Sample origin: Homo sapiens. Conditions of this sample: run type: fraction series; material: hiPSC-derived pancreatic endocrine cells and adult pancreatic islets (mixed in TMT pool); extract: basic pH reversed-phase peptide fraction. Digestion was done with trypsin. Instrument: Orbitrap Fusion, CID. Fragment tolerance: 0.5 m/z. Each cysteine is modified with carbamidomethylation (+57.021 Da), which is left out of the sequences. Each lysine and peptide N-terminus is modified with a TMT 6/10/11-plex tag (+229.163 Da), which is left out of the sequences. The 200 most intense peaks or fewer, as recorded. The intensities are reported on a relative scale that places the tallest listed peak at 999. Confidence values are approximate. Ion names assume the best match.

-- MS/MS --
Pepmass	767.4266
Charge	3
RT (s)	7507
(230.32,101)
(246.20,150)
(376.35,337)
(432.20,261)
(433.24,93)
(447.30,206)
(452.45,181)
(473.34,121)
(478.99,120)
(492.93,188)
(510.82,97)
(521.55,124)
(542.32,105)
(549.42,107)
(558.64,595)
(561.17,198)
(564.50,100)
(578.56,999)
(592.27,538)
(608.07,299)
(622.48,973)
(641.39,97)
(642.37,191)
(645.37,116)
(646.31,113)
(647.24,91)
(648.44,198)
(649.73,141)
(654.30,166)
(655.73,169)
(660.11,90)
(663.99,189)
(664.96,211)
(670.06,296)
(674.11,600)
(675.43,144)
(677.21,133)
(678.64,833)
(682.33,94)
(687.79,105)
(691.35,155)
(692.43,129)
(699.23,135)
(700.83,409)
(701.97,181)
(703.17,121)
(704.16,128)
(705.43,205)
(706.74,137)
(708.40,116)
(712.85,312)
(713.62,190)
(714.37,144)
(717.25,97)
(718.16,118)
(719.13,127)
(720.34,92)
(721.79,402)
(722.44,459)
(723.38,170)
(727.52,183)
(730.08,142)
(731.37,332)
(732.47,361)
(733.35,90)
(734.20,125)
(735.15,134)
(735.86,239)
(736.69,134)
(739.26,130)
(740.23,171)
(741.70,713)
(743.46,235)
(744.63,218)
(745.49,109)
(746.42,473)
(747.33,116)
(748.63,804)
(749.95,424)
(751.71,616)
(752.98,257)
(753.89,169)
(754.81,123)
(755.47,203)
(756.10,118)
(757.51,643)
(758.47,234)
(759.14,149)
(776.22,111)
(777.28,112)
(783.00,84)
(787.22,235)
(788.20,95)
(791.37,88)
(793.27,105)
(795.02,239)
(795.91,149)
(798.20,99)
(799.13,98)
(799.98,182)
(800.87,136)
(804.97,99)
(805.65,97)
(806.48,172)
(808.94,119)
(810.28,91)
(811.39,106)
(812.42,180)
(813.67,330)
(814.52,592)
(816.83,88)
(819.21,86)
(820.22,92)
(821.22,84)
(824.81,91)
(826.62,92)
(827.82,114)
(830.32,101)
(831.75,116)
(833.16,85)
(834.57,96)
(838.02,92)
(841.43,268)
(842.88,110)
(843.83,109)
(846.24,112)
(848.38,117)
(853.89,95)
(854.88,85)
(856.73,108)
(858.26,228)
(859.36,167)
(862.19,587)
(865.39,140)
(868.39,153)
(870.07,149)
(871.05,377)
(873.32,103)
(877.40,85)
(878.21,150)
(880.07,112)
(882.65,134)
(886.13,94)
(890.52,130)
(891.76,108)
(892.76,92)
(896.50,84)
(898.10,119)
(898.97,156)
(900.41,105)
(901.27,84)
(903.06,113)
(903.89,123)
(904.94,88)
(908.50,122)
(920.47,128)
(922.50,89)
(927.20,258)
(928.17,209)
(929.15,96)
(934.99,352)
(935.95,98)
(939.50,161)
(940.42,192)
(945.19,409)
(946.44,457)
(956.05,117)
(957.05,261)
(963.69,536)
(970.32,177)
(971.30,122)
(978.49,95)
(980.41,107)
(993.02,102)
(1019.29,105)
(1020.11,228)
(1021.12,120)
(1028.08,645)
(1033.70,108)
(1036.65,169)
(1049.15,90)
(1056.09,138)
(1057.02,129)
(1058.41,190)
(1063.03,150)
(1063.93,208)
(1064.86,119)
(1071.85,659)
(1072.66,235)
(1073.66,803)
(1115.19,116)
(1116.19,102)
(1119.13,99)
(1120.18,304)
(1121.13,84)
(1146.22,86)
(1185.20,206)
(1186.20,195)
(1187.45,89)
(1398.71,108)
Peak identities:
| m/z | ion |
|---|---|
| 561.17 | y5 |
| 674.11 | y6 |
| 787.22 | y7 |
| 858.26 | y8 |
| 945.19 | y9 |
| 1058.41 | y10 |
| 740.23 | y14++ |
| 678.64 | b8++ |
| 721.79 | b9++ |
| 757.51 | b10++ |
| 934.99 | b13++ |
| 963.69 | b14++ |
| 1028.08 | b15++ |
| 712.85 | b9-H2O++ |
| 813.67 | y15++ or b11++ |
| 788.20 | y7 isotope |
What it could be: {"SKFYGNSLSAILEGEAR": "99%"}
Modifications: only the fixed ones; Elemental formula: C97[13C]8H168N24[15N]2O31; Calculated mass: 2299.2578 Da; Mass error: +0.1 ppm; Intensity explained: 15%; Bond coverage: 10 of 16; Protein match: Oxysterol-binding protein-related protein 8 (OSBPL8, Q9BZF1); Protein positions: 540-556; Residues whose order the peaks leave open: S1-F3, Y4-S7, A16-R17